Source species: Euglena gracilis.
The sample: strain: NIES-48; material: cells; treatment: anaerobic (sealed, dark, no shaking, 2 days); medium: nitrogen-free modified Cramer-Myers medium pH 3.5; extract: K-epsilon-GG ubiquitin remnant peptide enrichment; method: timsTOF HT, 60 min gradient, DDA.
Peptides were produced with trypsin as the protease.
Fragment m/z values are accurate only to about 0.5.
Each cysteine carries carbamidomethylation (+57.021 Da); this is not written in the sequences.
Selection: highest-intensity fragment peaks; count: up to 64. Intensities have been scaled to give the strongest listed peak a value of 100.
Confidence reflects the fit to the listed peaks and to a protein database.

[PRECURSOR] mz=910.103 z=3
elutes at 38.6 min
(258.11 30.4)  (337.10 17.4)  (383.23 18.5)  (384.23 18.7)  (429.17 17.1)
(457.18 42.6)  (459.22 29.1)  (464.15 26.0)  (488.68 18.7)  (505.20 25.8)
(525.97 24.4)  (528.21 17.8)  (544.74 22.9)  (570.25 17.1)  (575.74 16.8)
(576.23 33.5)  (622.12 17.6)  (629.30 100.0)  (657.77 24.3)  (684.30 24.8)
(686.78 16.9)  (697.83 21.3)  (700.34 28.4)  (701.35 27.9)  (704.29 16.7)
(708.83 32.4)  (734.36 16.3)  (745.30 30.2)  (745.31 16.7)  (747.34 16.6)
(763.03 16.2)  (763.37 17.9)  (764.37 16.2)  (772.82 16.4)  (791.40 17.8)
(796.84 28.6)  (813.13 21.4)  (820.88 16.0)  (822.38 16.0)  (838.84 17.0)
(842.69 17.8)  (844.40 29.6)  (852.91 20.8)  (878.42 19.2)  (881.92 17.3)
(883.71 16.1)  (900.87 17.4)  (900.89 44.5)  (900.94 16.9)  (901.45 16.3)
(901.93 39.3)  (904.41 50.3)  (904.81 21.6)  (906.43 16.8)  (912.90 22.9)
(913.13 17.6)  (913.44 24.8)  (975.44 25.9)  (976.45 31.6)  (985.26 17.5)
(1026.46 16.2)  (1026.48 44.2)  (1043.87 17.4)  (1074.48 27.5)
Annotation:
258.11: y2-NH3
429.17: a6
457.18: b6
528.21: b7
544.74: y10++
629.30: y5
684.30: b9
700.34: y6
747.34: y14++ or b17-H2O++
820.88: b18++
904.41: y8
913.44: b20++
975.44: y9
1026.48: b12
Call: DGGAGVAGVVDQPLTSSELAGM(+15.99)APEQQK (confidence 0.90)
Mods: oxidation on M22 | Chemical formula: C113H186N32O44S | Calculated monoisotopic mass: 2727.3021 Da | Share of listed intensity explained: 30% | Bonds covered: 9 of 27 | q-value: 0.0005 | From protein: Polyadenylate-binding protein (PABP1D, A0AA51UD16) | Location: 524-551 | Neutral mass: 2727.287 Da | Order taken from the database: D1-V6, G8-V9, V10-Q12, P13-E18, G21-M22, P24-K28